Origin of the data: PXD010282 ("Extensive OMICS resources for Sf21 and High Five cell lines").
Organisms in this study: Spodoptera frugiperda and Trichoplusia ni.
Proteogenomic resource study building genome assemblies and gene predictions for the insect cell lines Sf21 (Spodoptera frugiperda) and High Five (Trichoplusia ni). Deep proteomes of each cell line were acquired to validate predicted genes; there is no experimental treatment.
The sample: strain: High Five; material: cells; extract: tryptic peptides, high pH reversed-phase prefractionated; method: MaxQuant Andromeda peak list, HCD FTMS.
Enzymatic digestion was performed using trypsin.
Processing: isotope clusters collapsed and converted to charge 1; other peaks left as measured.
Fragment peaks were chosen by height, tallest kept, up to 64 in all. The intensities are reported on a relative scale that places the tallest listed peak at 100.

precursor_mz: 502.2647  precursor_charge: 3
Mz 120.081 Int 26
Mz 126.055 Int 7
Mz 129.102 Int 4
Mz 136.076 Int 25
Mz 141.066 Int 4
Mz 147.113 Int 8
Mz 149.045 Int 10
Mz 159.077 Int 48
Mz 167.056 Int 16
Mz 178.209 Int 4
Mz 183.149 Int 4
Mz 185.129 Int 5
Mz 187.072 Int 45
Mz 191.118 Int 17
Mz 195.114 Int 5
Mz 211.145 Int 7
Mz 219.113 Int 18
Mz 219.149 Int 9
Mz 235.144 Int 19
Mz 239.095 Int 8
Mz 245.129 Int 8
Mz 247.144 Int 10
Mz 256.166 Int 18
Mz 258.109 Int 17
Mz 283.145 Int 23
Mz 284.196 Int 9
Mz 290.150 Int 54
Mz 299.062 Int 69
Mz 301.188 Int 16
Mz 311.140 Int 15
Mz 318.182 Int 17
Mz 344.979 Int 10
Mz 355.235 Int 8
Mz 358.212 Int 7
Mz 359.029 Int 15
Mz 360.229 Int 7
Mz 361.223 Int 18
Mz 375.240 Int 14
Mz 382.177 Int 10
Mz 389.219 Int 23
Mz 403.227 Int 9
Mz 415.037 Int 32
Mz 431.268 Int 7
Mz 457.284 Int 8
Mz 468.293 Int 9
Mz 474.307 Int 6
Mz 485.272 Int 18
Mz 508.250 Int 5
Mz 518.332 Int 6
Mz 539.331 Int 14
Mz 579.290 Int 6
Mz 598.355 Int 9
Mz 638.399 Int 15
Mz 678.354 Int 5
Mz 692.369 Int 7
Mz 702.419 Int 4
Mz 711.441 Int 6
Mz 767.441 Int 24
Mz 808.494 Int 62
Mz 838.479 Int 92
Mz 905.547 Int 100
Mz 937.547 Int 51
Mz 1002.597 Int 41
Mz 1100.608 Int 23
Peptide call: DAAFYVAEVAHALK - 99%
Modified residues: none; Theoretical neutral mass: 1503.7722 Da; Precursor error: +0.1 ppm; Matched intensity: 38%; Protein: non-specific serine/threonine protein kinase (LOC113503141, A0A7E5WKW3); Residues: 182-195; Residues whose order the peaks leave open: D1-A2, H11-L13
Peak identities: 838.479 y8+ | 290.150 internal-AAF | 937.547 y9+ | 159.077 a2+ | 187.072 b2+ | 120.081 Imm-F | 136.076 Imm-Y | 767.441 y7+ | 1100.608 y10+ | 258.109 b3+ | 638.399 y6+ | 539.331 y5+ | 382.177 internal-AFY | 468.293 y4+ | 147.113 y1+ | 129.102 y1-H2O+